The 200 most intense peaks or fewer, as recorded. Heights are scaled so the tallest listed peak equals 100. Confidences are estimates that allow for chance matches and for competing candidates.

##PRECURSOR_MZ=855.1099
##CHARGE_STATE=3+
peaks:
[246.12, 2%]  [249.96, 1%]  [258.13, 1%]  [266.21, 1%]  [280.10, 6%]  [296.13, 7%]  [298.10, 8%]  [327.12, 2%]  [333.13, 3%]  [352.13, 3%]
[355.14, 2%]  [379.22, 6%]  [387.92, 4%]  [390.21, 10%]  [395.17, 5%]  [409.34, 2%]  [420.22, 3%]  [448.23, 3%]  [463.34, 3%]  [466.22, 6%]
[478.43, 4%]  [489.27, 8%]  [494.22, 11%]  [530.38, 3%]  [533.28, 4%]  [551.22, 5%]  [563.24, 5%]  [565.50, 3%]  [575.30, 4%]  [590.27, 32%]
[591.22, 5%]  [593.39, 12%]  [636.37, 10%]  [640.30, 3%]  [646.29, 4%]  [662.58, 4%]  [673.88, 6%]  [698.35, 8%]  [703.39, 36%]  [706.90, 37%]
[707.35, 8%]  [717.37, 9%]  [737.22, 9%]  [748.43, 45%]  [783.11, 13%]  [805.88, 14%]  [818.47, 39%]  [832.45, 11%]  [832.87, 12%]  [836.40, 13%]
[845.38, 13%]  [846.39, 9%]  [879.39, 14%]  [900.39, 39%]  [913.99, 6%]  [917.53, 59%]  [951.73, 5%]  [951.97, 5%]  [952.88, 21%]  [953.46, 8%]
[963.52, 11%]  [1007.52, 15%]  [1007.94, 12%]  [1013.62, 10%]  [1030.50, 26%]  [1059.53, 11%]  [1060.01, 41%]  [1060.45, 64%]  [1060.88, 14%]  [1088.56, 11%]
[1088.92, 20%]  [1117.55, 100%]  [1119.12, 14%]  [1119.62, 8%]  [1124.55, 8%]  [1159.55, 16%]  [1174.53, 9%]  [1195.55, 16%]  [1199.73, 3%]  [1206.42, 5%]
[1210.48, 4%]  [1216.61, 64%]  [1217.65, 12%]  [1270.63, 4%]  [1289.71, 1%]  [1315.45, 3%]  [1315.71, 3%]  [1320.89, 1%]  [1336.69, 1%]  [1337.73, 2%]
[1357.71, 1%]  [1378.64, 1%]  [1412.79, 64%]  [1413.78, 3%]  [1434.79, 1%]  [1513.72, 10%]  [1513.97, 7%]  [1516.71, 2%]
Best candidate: VQVPVIAQGAGADSASVLYDAYAAAR (90%)
PTMs: none | Elemental formula: C113H179N31O37 | Matched intensity: 22% | Bonds covered: 16 of 25 | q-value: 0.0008 | Measured neutral mass: 2562.308 Da | Order taken from the database: V1-V3, P4-I6, Q8-G9, G11-D13, S16-V17, D20-A21
Labelled peaks: 246.12: y2; 551.22: y5; 900.39: y8; 1013.62: y9; 1199.73: y11; 1270.63: y12; 1357.71: y13; 836.40: y17^2+; 1119.12: y23^2+; 327.12: b3; 636.37: b6; 707.35: b7; 963.52: b10; 832.87: b18^2+; 913.99: b19^2+; 1088.92: b22^2+; 1124.55: b23^2+; 1195.55: b25^2+; 533.28: y5-H2O; 818.47: b8-NH3; 673.88: b15-H2O^2+; 717.37: b16-H2O^2+; 737.22: y7 or y14^2+; 1159.55: b24^2+ or y24-H2O^2+

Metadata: Sample conditions: organism: Sulfobacillus thermosulfidooxidans; strain: DSM 9293; genome: GCF_900176145.1; material: planktonic cells. Protein cleavage by trypsin. The instrument in this experiment was LTQ Orbitrap Elite. Fragments were measured at unit resolution, so match them within 0.5 m/z.